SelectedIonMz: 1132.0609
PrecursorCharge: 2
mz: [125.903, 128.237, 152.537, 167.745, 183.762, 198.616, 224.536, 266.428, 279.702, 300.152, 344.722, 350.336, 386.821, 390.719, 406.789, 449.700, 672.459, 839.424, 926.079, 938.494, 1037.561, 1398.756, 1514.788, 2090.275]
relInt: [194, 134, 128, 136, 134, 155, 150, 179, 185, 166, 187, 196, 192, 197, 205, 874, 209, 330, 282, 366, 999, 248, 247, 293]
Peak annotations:
839.424: y7+
938.494: y8+ +V
1037.561: y9+ +V
1398.756: y12+ +TFL
Peptide: SSIDEAFDTFLVVSFISETR
Estimated confidence: toss-up, 60%
Not ruled out: another sequence or form, toss-up, 40%

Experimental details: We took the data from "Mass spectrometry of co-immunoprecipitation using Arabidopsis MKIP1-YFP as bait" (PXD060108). The sample originates from Arabidopsis thaliana. The digestion used trypsin. For these measurements the instrument was Q Exactive. These are deconvoluted peaks, so an ion of higher charge, the precursor included, can appear at its 1+ m/z.